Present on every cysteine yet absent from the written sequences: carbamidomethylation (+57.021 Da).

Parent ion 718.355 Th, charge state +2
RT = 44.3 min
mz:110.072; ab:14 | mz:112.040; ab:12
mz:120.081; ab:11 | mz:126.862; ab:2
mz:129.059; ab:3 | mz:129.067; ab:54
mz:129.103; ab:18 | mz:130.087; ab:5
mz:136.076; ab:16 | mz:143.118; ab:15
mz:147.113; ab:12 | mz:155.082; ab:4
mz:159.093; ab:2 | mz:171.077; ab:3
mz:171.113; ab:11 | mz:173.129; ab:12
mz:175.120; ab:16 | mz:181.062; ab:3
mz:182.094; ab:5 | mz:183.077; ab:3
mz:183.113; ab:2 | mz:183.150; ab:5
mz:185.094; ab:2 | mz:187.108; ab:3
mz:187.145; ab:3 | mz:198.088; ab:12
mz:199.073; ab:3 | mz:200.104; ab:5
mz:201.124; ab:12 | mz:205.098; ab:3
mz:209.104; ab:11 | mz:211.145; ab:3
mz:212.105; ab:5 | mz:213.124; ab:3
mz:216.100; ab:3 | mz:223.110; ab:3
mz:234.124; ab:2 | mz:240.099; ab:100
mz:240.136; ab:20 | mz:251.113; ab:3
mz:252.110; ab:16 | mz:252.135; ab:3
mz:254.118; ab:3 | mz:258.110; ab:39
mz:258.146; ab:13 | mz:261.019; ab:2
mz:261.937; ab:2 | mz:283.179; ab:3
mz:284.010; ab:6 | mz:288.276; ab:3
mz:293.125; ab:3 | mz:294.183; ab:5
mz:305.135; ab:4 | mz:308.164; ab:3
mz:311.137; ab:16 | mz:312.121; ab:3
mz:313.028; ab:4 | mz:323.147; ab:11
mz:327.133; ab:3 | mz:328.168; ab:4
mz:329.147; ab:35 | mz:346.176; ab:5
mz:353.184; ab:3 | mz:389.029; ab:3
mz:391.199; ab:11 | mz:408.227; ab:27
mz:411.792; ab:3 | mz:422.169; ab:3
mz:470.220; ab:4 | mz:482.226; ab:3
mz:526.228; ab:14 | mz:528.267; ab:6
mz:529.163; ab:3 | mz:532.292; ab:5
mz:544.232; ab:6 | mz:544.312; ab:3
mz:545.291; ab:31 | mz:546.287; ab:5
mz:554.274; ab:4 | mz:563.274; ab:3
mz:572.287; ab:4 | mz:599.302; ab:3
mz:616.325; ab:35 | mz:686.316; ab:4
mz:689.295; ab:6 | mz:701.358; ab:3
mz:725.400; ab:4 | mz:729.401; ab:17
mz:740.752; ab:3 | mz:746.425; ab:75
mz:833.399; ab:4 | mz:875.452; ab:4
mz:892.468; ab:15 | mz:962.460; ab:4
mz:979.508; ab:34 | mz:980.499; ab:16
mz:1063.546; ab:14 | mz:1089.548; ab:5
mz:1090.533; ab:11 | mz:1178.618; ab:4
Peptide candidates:
1. (ac)-SQAQSYIAHNFK (confident)
Modified residues: acetylation on the N-terminus
Formula: C64H94N18O20
Monoisotopic mass: 1434.6892 Da
Organism: Homo sapiens
Order not shown by the fragments: S1-Q2
Assignments: 110.072 (imm. H), 120.081 (imm. F), 129.103 (y1-H2O), 130.087 (y1-NH3), 136.076 (imm. Y), 147.113 (y1), 198.088 (internal QS-H2O), 200.104 (internal QA), 209.104 (internal AH), 216.100 (internal QS), 240.099 (b2-H2O), 252.110 (internal HN), 258.110 (b2), 294.183 (y2), 311.137 (b3-H2O), 312.121 (b3-NH3), 323.147 (internal AHN), 329.147 (b3), 391.199 (y3-NH3), 408.227 (y3), 470.220 (internal AHNF), 526.228 (b5-H2O), 528.267 (y4-NH3), 544.232 (b5), 545.291 (y4), 554.274 (y9^2), 599.302 (y5-NH3), 616.325 (y5), 689.295 (b6-H2O), 729.401 (y6), 875.452 (y7-NH3), 892.468 (y7), 962.460 (y8-NH3), 979.508 (y8), 1089.548 (y9-H2O), 1090.533 (y9-NH3), 1178.618 (y10)

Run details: Taxon: Homo sapiens. Digested with trypsin. Ions fragmented via HCD.